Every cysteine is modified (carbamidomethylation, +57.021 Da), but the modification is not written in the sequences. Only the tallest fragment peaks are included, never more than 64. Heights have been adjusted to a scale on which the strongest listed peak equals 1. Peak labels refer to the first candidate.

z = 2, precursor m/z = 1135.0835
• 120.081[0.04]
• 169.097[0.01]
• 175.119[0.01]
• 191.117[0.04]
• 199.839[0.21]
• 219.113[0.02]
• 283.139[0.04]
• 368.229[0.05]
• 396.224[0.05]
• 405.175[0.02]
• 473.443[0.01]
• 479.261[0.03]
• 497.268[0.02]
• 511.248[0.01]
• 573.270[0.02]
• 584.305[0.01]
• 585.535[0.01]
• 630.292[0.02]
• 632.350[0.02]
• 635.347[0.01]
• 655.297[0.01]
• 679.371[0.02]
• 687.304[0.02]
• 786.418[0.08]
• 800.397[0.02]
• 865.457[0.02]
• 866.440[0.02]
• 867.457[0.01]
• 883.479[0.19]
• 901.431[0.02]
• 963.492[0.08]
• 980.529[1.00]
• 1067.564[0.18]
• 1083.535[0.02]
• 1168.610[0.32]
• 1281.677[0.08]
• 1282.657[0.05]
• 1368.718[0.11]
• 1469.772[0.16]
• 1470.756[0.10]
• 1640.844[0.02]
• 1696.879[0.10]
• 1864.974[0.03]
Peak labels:
- 175.12: y1
- 632.35: y6
- 786.42: y8
- 883.48: y9
- 980.53: y10
- 1067.56: y11
- 1168.61: y12
- 1281.68: y13
- 1368.72: y14
- 1469.77: y15
- 1696.88: y18
- 1864.97: y20
- 219.11: b2
- 405.18: b4
- 573.27: b6
- 630.29: b7
- 687.30: b8
- 800.40: b9
- 901.43: b10
- 866.44: y9-NH3
- 963.49: y10-NH3
- 1083.54: b12-H2O
- 191.12: a2
- 169.10: PA internal
- 283.14: PAGG internal
- 396.22: PAGGL internal
- 497.27: PAGGLT internal
- 120.08: imm. F
Top candidate: FAADPAGGLTSLTSPPPGPGFGVR (99%)
Calculated mass: 2268.1539 Da
Explained intensity: 82%
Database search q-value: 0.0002
Source protein: NADH dehydrogenase [ubiquinone] flavoprotein 2, mitochondrial (409793, A0A7M7R5R1)
Precursor neutral mass: 2268.152 Da
Order not shown by the fragments: F1-A2, A3-D4, P5-A6, P17-G18, P19-V23

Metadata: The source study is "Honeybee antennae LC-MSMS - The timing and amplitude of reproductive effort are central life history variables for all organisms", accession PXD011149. Source species: Apis mellifera. The study asks why honey bees selected for royal jelly production raise far more queens, focusing on sensory differences in nurse bees. Antennal proteomes of nurse bees from unselected Italian bees and royal jelly bees (3 colonies each) were compared by label-free quantification. Nurse bee antennae homogenized in liquid nitrogen, urea/thiourea/CHAPS lysis, trypsin digestion, high pH reversed-phase fractionation into 7 fractions; nano-LC-MS/MS on Q Exactive HF with EASY-nLC 1200; label-free quantification in PEAKS. Digest: trypsin.